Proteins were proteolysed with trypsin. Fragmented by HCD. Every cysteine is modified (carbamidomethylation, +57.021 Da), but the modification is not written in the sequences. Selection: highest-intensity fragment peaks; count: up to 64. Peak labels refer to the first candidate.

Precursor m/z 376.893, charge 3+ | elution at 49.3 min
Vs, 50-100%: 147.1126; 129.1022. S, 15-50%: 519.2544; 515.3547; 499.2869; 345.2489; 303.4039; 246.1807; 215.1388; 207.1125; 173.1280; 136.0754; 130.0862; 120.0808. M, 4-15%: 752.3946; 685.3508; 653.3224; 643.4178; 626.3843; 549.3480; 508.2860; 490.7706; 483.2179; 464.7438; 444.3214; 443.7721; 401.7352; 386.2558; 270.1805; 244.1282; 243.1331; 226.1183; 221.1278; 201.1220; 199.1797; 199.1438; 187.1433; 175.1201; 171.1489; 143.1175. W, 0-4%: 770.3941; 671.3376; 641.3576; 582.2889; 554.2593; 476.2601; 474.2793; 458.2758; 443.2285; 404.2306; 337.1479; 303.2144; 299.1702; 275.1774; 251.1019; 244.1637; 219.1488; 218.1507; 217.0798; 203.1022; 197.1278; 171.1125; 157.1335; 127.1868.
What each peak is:
m/z 147.1126: y1
m/z 246.1807: y2
m/z 345.2489: y3
m/z 173.1280: y3++
m/z 444.3214: y4
m/z 515.3547: y5
m/z 643.4178: y6
m/z 386.2558: y7++
m/z 443.7721: y8++
m/z 243.1331: b2
m/z 685.3508: b6
m/z 129.1022: y1-H2O
m/z 130.0862: y1-NH3
m/z 626.3843: y6-NH3
m/z 499.2869: y9-H2O++
m/z 215.1388: a2
m/z 143.1175: internal AV-CO
m/z 171.1125: internal AV
m/z 171.1489: internal VV-CO
m/z 199.1438: internal VV
m/z 244.1282: internal N[Deamidated]K
m/z 270.1805: internal AVV
m/z 299.1702: internal QAV
Candidate sequences:
1. IEN[Deamidated]KQAVVVK: 99%
Modified residues: deamidation on N3
Molecular formula: C50H89N13O16
Theoretical neutral mass: 1127.6550 Da
Intensity explained: 57%
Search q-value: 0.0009
Measured neutral mass: 1127.657 Da